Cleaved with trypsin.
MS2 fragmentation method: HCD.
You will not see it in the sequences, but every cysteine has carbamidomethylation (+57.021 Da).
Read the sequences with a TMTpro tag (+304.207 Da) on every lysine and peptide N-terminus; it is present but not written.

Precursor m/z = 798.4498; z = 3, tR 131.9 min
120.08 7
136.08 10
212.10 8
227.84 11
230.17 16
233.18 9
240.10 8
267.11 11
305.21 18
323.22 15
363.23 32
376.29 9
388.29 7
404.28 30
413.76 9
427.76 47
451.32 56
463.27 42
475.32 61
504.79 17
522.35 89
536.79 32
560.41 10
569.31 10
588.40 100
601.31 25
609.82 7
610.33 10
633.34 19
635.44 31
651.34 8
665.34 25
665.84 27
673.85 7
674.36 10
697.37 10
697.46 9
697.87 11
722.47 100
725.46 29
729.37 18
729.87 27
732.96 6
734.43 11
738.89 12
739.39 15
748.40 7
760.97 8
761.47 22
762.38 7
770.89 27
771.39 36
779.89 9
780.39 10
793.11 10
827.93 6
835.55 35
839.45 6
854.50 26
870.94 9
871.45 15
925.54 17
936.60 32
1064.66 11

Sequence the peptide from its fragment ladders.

Charge 3+ and m/z 798.4498 put the neutral mass of the precursor at 2392.328 Da.

Start at 19.018 (water plus a proton) and follow the y series from the C-terminus:
y1 451.32: +432.30 = K(+304.21)
y2 522.35: +71.03 = A
y3 635.44: +113.09 = L/I
y4 722.47: +87.03 = S
y5 835.55: +113.08 = L/I
y6 936.60: +101.05 = T
y7 1064.66: +128.06 = Q
Remainder from the last y ion to MH+: 1328.67 = a gap that this step does not resolve

Here is the b series, read from the N-terminus and starting from a proton (1.007):
b1 404.28: +403.27 = V with the terminal +304.21
b2 475.32: +71.04 = A
b3 588.40: +113.08 = L/I
b4 725.46: +137.06 = H
b5 854.50: +129.04 = E
b6 925.54: +71.04 = A

Joining the ladders at b 925.54 and y 1064.66: 404.14 = a gap that this step does not resolve

The steps fix VALHEA(404.14 Da)QTLSLAK, where a mass stands for residues that they leave open. I and L are not distinguished.

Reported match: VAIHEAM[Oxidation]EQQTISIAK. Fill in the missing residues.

404.14 Da is M[Oxidation]EQ, whose residues add up to 404.137.
The peptide's calculated mass is 2392.328 Da.

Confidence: almost certain, 99%
Peaks accounted for: 451.32 -> y1, 522.35 -> y2, 635.44 -> y3, 722.47 -> y4, 835.55 -> y5, 936.60 -> y6, 1064.66 -> y7, 404.28 -> b1, 475.32 -> b2, 588.40 -> b3, 725.46 -> b4, 363.23 -> b4++, 854.50 -> b5, 427.76 -> b5++, 925.54 -> b6, 463.27 -> b6++, 536.79 -> b7++, 601.31 -> b8++, 665.34 -> b9++, 729.37 -> b10++, 779.89 -> b11++, 770.89 -> b11-H2O++, 870.94 -> b13-H2O++, 376.29 -> a1, 560.41 -> a3, 697.46 -> a4, 267.11 -> int(HE), 305.21 -> tag ion, 665.84 -> b9++ isotope, 729.87 -> b10++ isotope, 771.39 -> b11-H2O++ isotope, 780.39 -> b11++ isotope, 871.45 -> b13-H2O++ isotope